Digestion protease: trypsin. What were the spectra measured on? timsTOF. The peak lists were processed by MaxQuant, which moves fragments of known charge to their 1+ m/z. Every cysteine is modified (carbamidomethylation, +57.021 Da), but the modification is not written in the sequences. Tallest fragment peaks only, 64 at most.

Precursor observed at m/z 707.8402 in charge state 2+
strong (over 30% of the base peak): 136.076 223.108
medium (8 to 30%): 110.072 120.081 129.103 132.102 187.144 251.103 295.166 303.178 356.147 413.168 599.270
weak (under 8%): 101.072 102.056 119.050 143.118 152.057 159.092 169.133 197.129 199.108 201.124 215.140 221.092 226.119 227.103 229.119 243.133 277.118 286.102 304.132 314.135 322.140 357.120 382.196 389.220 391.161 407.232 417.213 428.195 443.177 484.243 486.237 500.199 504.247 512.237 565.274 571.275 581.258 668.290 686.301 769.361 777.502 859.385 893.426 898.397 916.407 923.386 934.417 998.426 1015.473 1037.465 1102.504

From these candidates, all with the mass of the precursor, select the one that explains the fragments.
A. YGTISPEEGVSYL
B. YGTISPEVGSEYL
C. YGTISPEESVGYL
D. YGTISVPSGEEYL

A. Matched b and y ion counts: 7 for A, 5 for B, 5 for C and 5 for D.

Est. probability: 0.99
Fragment assignments:
E immonium	102.056
y1+	132.102
Y immonium	136.076
b2+	221.092
y2+	295.166
b3-H2O+	304.132
SPE internal	314.135
b3+	322.140
PEE internal	356.147
y3+	382.196
PEEG internal	413.168
b4-H2O+	417.213
SPEE internal	443.177
b5-H2O+	504.247
PEEGV internal	512.237
PEEGVS internal	599.270
b8-H2O+	859.385
y8+	893.426
b9-H2O+	916.407
b9+	934.417
b10-H2O+	1015.473
b11-H2O+	1102.504